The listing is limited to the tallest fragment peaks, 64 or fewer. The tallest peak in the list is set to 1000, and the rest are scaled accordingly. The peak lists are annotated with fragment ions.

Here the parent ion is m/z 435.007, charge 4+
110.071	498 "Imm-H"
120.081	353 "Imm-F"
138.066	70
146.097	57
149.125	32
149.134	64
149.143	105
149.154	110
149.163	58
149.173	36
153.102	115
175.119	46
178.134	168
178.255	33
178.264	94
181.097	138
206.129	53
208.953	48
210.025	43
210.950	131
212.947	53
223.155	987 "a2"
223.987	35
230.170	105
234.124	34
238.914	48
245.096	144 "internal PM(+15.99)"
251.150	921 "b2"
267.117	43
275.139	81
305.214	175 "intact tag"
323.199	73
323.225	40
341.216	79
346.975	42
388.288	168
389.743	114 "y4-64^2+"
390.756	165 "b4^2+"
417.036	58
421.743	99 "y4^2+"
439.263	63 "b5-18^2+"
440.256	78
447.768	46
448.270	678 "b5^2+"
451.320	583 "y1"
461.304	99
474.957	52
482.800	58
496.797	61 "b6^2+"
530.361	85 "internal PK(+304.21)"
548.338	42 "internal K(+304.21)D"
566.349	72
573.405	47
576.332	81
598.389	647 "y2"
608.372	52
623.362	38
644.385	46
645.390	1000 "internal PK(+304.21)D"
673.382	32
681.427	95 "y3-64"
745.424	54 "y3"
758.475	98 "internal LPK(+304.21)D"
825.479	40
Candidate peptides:
1. HLPK(+304.21)DPM(+15.99)FK(+304.21), probability 0.99
Formula: C68[13C]14H131N15[15N]4O19S
Bonds covered: 6 of 8
Neutral mass: 1735.999 Da
Residues the ladder does not order: H1-L2, P3-K4

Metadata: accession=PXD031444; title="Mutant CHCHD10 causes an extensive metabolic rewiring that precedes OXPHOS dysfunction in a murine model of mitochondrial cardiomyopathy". Organism: Mus musculus. Sample conditions: material: heart. The protease here was trypsin. These are HCD spectra acquired on Orbitrap Fusion Lumos.